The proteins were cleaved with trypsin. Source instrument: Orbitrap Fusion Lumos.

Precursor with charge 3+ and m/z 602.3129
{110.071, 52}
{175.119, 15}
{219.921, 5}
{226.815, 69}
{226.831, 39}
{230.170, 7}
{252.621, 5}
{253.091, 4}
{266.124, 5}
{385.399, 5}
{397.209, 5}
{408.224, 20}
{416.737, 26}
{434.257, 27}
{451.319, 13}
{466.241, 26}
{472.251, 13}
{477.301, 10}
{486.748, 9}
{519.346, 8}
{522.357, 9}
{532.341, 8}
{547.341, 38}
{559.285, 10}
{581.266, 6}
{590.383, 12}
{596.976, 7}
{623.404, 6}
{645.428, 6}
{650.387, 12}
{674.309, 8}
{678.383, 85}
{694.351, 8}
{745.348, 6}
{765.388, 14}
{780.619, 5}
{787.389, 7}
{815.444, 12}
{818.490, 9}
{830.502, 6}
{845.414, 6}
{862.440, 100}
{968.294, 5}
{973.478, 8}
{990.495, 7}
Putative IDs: {"[+304.2071]-EIMHQPALDQYR": 0.99}
PTMs: a TMTpro tag on the N-terminus
Chemical formula: C73[13C]7H126N20[15N]2O23S
Theoretical neutral mass: 1803.9262 Da
Share of listed intensity explained: 62%
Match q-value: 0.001
Neutral mass: 1803.917 Da
Residues whose order the peaks leave open: Q10-Y11
Peak identities: 110.071: imm. H; 175.119: y1; 266.124: internal HQ; 397.209: internal PALD; 408.224: b4^2; 434.257: b1; 466.241: y3; 472.251: b5^2; 486.748: y8-18^2; 519.346: a2; 547.341: b2; 581.266: y4; 650.387: a3; 678.383: b3; 694.351: y5; 765.388: y6; 815.444: b4; 845.414: y7-17; 862.440: y7; 973.478: y8-17; 990.495: y8